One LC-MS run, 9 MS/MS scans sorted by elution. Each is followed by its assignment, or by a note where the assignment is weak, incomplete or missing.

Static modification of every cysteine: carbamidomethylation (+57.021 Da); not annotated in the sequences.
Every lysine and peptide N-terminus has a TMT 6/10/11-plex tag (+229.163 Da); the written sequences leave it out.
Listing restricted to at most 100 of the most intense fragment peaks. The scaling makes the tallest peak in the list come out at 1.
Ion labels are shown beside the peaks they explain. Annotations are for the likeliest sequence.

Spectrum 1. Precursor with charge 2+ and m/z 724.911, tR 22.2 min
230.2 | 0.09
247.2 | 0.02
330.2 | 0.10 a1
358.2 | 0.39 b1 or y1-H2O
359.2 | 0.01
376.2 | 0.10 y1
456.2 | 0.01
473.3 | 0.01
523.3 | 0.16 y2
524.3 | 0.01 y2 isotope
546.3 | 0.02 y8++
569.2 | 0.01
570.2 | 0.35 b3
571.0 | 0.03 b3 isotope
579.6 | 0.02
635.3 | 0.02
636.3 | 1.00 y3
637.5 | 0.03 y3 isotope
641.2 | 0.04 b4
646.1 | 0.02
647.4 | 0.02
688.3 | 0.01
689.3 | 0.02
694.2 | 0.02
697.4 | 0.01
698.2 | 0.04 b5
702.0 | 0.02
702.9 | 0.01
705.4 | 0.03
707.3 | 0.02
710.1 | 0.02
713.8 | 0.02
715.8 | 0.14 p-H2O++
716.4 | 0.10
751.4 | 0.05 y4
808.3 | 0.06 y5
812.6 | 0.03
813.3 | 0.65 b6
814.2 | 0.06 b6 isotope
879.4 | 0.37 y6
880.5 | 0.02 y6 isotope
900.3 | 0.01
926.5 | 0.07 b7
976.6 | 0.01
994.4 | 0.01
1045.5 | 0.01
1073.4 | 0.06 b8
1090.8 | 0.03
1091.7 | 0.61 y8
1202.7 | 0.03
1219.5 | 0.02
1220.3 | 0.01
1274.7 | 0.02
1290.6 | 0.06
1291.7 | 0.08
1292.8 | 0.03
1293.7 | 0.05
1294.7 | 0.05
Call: QPDAGN[+0.9840]IFK (prob. 99%)

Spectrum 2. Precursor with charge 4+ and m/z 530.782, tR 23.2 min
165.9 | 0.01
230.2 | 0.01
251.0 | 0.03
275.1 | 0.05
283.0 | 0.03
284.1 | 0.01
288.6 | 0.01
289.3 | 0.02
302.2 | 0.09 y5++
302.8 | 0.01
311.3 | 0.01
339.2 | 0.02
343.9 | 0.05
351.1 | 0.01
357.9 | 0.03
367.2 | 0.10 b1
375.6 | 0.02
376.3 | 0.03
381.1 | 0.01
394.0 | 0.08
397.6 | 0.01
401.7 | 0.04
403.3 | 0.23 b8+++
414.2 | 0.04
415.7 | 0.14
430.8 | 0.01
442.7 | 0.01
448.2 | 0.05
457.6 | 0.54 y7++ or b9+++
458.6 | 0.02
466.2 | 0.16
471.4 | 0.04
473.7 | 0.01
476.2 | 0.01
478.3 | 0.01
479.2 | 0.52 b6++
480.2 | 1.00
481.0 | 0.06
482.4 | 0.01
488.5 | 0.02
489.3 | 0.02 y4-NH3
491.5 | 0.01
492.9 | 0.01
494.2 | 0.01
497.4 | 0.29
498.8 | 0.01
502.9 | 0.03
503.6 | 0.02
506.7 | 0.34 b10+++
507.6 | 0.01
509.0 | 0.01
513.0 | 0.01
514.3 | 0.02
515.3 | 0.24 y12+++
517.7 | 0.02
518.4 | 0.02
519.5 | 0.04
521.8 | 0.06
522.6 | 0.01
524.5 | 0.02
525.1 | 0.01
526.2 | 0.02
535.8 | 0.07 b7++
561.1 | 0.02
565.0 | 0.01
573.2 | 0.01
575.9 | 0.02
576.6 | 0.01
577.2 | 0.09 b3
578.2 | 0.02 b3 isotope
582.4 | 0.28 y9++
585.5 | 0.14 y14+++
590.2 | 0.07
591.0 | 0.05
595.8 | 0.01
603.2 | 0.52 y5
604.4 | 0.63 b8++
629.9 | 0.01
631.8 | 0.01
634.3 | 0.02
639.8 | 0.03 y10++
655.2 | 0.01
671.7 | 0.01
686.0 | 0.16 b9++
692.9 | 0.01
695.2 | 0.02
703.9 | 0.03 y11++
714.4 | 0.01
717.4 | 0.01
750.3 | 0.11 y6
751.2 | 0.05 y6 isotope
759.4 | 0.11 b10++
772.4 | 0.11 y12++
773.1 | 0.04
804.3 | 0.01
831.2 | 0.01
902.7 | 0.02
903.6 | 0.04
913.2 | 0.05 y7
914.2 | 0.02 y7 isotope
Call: HPLHQDLHYFPFRPS (prob. 99%)

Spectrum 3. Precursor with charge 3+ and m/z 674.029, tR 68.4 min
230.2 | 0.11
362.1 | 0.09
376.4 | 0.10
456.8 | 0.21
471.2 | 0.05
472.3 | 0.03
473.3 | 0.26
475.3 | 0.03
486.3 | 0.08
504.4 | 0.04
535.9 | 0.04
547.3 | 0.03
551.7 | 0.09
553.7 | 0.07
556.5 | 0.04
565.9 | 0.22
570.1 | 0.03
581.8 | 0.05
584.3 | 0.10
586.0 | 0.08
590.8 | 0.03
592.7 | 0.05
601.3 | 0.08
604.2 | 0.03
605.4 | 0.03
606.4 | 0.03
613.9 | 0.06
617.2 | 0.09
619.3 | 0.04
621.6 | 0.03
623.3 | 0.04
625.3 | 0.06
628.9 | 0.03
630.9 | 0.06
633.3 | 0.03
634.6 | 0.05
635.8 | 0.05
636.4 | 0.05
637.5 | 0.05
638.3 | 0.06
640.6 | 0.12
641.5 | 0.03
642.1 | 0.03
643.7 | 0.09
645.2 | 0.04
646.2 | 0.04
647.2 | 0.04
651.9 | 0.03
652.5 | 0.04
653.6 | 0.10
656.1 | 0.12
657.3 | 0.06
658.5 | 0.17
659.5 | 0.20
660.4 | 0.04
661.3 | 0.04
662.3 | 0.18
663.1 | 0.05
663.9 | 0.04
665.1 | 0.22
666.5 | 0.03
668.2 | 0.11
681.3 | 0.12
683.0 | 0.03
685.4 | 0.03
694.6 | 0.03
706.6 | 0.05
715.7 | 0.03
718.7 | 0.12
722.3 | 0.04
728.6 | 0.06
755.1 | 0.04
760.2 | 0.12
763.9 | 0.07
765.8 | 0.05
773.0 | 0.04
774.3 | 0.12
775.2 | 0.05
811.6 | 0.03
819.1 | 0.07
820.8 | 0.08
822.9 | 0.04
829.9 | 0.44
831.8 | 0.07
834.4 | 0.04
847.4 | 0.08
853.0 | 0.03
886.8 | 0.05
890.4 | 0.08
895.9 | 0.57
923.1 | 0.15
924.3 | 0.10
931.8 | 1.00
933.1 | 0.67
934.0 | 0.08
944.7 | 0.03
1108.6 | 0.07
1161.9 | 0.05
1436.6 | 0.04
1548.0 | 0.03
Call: no reliable match

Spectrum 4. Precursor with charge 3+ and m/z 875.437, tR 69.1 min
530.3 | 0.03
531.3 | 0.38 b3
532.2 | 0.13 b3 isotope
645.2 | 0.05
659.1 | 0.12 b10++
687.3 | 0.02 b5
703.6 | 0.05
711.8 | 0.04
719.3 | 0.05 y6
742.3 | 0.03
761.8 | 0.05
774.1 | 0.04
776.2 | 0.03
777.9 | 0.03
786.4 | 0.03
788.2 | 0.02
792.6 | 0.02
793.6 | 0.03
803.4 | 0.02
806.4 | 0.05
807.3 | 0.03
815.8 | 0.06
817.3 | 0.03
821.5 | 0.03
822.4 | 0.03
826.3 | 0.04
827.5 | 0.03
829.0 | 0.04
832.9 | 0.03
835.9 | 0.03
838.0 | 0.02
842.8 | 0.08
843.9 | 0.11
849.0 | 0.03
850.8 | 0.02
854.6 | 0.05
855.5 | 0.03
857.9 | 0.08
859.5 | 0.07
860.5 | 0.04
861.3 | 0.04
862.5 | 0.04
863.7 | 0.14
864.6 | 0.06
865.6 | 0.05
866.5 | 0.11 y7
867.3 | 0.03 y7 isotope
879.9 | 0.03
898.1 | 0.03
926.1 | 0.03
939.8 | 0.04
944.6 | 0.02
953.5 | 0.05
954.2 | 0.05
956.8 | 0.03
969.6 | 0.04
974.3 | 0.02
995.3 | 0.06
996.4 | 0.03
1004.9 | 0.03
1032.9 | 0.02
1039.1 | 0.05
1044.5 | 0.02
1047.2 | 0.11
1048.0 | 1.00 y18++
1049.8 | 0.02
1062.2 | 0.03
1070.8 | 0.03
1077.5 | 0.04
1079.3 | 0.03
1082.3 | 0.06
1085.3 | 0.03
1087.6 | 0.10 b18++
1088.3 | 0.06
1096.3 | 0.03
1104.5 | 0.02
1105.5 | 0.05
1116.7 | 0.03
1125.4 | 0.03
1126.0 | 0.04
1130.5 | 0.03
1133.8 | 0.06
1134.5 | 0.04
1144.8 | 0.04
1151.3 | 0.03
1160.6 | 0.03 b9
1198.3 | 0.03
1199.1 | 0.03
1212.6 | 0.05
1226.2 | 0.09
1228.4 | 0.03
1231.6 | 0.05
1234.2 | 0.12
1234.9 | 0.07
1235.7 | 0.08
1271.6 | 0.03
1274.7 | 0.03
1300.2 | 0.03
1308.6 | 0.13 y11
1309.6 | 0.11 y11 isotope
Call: EGN[+0.9840]GVSISWRPSEEFPGNLYR (prob. 90%)

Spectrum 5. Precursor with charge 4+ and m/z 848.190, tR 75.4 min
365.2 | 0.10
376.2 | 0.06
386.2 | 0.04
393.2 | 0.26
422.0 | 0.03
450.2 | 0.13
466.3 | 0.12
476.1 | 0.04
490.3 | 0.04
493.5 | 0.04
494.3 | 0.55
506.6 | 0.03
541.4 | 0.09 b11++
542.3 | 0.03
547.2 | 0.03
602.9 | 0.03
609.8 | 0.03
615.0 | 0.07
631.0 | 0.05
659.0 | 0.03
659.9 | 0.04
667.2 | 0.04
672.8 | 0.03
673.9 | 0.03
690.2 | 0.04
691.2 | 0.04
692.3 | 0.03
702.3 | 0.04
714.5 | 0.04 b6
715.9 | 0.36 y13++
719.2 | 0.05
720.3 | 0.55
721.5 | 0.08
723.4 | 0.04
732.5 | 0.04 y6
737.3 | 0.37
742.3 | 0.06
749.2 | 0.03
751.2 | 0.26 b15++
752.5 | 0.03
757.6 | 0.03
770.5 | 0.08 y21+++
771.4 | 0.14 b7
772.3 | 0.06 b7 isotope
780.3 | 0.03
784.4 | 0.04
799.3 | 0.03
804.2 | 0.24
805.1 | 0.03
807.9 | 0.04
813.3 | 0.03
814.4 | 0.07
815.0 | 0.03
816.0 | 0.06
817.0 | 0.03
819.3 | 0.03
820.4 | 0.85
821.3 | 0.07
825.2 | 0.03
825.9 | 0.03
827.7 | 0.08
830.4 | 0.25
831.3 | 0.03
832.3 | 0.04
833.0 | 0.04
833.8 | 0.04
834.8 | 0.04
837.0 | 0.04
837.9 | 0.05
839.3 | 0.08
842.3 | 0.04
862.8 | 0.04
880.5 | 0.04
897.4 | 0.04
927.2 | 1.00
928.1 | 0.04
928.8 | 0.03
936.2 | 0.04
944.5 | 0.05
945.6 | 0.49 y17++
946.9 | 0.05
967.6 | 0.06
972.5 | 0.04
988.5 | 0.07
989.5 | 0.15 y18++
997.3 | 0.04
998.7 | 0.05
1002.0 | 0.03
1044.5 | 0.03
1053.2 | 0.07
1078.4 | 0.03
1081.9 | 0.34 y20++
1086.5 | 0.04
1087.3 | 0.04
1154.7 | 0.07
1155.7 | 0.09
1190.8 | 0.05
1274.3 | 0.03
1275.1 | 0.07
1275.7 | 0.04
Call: VGGASLGAPAAFGQSPFSQPPAAPHQN[+0.9840]TFPPR (prob. 35%) or VGGASLGAPAAFGQSPFSQPPAAPHQ[+0.9840]NTFPPR (prob. 5%) or something else (prob. 60%)

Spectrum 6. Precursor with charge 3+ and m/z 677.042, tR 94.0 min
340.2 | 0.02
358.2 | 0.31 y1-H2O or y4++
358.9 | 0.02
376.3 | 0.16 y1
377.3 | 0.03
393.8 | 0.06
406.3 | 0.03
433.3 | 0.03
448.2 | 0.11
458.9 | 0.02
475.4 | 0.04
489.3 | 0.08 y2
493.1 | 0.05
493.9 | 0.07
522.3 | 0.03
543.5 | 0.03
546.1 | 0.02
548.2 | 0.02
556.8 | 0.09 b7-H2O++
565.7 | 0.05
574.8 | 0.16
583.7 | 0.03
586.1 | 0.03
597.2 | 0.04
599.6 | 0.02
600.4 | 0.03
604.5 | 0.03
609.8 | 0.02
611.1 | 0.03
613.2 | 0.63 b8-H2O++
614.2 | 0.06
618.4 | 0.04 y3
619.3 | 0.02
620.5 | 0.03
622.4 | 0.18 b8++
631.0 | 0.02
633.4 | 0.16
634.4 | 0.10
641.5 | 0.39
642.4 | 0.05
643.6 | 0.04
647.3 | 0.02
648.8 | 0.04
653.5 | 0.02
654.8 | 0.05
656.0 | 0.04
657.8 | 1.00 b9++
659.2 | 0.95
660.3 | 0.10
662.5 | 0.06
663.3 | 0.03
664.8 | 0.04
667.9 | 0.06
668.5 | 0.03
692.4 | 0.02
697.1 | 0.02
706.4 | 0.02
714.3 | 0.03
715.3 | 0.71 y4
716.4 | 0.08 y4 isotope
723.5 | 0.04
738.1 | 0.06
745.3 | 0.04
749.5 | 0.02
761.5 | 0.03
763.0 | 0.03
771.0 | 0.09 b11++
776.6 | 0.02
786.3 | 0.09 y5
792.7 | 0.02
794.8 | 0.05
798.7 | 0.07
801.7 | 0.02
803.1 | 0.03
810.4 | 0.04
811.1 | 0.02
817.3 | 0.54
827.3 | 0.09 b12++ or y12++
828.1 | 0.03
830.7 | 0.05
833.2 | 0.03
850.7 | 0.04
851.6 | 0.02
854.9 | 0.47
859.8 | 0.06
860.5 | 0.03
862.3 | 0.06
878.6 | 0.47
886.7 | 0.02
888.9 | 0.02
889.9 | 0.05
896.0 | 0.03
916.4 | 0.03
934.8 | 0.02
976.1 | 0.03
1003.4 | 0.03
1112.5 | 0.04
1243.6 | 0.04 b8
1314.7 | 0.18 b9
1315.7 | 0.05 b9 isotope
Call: FELTCYSLAPQ[+0.9840]IK (prob. 98%)

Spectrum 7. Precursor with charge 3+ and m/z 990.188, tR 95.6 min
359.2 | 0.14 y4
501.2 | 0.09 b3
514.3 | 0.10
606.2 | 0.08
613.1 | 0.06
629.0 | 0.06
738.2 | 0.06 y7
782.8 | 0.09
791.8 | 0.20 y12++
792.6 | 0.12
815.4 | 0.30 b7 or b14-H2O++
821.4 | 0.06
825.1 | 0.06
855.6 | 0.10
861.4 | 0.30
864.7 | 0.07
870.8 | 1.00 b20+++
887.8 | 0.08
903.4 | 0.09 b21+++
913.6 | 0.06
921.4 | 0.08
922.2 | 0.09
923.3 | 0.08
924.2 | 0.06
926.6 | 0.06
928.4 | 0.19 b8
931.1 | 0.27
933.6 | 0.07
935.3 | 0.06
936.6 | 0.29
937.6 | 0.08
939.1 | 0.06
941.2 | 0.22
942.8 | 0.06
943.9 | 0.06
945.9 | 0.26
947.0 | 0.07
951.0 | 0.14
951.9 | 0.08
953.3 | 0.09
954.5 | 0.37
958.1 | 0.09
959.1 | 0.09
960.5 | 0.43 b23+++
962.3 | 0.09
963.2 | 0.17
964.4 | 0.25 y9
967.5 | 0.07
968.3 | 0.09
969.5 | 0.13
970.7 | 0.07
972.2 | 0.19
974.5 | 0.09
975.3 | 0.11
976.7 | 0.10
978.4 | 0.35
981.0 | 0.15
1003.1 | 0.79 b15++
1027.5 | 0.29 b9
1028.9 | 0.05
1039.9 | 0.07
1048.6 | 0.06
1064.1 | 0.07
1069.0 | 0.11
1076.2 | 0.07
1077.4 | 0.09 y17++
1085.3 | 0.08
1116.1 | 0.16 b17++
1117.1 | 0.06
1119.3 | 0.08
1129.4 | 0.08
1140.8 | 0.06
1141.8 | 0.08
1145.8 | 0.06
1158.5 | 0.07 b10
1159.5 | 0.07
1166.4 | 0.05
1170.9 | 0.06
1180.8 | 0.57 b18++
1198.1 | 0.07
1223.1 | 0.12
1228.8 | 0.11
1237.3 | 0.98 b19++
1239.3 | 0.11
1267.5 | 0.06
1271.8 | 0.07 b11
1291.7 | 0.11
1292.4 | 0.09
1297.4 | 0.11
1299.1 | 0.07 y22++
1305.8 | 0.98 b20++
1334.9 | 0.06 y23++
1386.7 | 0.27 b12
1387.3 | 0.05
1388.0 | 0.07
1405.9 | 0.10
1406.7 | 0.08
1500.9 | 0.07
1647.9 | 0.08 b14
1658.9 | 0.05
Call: AAEAGADLVMLDNFKPEELHPTAA (prob. 99%)

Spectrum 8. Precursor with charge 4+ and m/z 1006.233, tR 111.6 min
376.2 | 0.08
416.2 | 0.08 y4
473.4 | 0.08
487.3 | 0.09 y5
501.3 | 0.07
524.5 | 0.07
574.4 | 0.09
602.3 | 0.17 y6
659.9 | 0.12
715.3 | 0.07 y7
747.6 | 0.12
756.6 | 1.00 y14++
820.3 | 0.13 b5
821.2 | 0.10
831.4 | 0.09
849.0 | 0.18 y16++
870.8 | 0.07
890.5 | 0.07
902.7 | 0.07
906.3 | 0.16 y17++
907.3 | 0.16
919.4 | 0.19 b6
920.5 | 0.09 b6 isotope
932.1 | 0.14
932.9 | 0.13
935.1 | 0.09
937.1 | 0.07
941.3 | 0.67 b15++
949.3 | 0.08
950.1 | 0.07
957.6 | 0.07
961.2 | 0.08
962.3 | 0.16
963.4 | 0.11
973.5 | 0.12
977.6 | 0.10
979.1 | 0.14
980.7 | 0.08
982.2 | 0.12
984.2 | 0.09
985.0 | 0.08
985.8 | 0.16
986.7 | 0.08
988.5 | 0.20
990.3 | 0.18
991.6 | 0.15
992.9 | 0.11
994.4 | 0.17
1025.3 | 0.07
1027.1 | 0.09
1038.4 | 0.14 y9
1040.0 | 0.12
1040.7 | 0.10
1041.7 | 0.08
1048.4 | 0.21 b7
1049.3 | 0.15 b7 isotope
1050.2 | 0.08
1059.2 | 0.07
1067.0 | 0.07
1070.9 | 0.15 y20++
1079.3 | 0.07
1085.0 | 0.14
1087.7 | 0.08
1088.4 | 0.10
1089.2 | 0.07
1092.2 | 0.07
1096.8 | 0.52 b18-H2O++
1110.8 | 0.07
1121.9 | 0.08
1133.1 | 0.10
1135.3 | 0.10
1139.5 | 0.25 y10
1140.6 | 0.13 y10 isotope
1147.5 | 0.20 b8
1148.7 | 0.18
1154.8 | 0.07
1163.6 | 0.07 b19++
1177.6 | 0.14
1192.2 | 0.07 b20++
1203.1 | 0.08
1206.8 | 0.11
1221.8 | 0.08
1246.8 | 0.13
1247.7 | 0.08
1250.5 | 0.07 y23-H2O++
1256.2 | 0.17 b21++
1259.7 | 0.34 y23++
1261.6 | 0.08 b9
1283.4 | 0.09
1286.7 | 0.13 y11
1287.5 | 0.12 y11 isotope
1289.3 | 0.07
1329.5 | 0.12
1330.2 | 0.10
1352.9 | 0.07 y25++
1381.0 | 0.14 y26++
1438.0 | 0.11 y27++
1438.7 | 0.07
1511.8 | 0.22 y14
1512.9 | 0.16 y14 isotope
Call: IYEGQVEVNGGEYN[+0.9840]VESIDGQPGAFTCYLDAGLAR (prob. 40%) or IYEGQVEVN[+0.9840]GGEYNVESIDGQPGAFTCYLDAGLAR (prob. 35%) or IYEGQVEVNGGEYNVESIDGQPGAFTCYLDAGLAR isolated at M+1 (prob. 15%)

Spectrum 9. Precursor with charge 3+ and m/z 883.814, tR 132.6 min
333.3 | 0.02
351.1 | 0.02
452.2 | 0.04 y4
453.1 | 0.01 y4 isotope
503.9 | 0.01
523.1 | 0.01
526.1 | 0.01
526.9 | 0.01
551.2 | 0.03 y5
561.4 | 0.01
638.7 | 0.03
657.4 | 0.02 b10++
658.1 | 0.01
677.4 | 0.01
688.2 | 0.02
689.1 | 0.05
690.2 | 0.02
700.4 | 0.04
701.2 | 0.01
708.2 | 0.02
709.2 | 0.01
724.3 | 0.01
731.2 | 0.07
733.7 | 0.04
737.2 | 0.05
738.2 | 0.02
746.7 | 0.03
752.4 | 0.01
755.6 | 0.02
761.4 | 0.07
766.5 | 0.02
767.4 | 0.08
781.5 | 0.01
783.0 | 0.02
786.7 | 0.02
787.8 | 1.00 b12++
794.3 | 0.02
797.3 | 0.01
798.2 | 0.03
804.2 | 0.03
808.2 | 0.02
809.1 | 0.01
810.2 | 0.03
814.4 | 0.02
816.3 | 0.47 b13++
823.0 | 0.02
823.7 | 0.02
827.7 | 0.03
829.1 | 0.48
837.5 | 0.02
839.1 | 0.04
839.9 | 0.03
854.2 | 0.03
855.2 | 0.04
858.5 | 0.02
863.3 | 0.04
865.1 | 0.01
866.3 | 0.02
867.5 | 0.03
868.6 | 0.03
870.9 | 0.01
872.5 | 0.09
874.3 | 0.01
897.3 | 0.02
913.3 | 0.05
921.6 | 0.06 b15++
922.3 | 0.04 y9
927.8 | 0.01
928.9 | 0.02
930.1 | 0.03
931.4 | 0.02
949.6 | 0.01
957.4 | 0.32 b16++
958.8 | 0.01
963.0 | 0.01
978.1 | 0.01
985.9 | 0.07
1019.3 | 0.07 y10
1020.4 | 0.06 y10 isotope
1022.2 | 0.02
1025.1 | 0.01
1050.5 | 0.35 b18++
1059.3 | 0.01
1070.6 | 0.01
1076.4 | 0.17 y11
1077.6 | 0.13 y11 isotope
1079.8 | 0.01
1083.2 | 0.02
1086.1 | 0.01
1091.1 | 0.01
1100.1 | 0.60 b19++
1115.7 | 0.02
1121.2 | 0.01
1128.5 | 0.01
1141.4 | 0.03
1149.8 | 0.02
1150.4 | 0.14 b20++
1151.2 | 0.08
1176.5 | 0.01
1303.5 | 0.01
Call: EPPQLVLGLHFLGPNAGEVTQGF (prob. 99%)

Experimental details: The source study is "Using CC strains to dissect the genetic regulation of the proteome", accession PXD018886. The sample analysed here came from Mus musculus. The sample: material: liver; strain: Collaborative Cross inbred strains (mixed); mixed: 10 Collaborative Cross mice of both sexes plus pooled reference channel. Digestion: trypsin. MS instrument: Orbitrap Fusion Lumos | fragmentation: CID. The fragment scans are low resolution (about ±0.5 m/z).